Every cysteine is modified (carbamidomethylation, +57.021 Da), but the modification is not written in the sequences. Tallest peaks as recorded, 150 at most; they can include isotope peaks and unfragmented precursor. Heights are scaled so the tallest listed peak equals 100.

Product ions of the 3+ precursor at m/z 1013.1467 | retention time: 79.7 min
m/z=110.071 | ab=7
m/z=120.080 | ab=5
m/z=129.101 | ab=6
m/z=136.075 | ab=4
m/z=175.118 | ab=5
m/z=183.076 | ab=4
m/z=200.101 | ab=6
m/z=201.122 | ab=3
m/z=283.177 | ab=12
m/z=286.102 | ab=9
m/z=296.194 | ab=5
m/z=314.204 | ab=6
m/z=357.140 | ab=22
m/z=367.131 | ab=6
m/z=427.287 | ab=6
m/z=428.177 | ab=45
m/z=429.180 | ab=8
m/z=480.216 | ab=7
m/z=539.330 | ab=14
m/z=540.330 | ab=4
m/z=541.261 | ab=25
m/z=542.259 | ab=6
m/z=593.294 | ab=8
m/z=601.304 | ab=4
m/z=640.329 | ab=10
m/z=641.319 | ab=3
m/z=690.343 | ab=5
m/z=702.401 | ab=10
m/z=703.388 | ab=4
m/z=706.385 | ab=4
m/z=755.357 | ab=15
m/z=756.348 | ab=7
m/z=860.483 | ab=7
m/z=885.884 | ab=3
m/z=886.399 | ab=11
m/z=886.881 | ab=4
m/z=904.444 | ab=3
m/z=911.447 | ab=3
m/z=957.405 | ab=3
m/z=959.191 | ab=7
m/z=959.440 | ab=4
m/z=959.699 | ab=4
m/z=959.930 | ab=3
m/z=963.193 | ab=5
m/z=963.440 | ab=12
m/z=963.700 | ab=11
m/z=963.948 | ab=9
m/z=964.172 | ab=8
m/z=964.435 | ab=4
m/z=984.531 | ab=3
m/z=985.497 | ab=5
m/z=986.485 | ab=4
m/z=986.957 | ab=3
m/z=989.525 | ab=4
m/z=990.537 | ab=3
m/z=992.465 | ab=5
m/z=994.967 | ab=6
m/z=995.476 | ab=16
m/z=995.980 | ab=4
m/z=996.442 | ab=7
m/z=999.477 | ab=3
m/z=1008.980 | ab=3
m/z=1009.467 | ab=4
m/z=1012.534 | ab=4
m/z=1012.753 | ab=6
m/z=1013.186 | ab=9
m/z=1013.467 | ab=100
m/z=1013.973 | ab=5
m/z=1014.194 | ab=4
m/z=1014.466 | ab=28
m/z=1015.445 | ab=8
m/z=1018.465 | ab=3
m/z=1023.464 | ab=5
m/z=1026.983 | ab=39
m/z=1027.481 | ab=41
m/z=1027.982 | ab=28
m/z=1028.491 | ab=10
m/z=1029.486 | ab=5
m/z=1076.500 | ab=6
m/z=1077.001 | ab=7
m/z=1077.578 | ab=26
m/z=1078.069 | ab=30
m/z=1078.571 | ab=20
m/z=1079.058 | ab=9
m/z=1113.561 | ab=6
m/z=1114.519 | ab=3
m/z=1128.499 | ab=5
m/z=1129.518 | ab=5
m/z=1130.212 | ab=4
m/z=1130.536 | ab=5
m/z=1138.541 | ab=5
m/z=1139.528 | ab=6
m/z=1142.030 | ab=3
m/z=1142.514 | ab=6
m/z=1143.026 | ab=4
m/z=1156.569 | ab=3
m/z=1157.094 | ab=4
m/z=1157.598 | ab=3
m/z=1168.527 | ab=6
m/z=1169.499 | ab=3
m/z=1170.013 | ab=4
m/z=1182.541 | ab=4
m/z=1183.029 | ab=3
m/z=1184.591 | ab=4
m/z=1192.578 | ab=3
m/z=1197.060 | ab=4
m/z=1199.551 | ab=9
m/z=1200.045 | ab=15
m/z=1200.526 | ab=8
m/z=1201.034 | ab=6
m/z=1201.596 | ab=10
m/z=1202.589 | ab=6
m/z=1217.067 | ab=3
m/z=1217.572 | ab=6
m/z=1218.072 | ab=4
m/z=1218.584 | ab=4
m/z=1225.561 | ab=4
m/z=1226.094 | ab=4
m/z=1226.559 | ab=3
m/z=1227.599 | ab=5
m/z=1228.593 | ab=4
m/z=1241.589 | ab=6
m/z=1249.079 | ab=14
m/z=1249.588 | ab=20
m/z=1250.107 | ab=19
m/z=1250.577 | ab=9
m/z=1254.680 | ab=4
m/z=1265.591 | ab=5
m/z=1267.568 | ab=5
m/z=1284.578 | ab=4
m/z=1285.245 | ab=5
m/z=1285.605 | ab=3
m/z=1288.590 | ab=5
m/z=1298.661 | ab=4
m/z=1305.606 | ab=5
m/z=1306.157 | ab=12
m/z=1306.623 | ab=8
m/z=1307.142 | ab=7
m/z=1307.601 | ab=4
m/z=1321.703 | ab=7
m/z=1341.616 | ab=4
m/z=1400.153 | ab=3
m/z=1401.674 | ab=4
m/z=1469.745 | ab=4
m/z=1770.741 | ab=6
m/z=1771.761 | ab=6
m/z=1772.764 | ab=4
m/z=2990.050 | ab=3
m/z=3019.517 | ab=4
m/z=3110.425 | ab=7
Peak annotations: 120.08 immonium F | 136.08 immonium Y | 175.12 y1 | 283.18 internal GKP | 286.10 b3 | 357.14 b4 | 428.18 b5 | 429.18 b5 M+1 | 539.33 y5 | 540.33 y5 M+1 | 541.26 b6 | 542.26 b6 M+1 | 640.33 b7 | 702.40 y6 | 755.36 b8 | 886.40 b9 | 904.44 y8 | 1018.47 y18-NH3^2+ | 1026.98 y18^2+ | 1027.48 y18^2+ M+1 | 1027.98 y18^2+ M+2 | 1028.49 y18^2+ M+3 | 1076.50 y19^2+ | 1077.00 y19^2+ M+1 | 1138.54 y10 | 1142.03 y20^2+ | 1168.53 b22^2+ | 1199.55 y21^2+ | 1200.05 y21^2+ M+1 | 1249.08 y22^2+ | 1249.59 y22^2+ M+1 | 1250.58 y11-NH3 | 1305.61 y23^2+
Ranking:
#1 (+26.02)-SGDAAIVDMVP(+15.99)GKPMCVESFSDYPPLGR (very weak)
#2 (+26.02)-SGDAAIVDMVPGKPM(+15.99)CVESFSDYPPLGR (very weak)
Too few site-determining ions to place the modification firmly.
Observed mass: 3036.418 Da

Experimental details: Source organism: Mus musculus. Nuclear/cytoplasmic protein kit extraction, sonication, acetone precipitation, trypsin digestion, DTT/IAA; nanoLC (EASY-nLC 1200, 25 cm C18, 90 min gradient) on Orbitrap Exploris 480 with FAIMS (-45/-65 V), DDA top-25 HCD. Experimental condition: material: primary myoblasts; genotype: floxed control (Tnf flox); time: 2 days differentiation; extract: nuclear protein fraction. The digestion used trypsin. Fragmentation was carried out by HCD, with Orbitrap Exploris 480 as the instrument.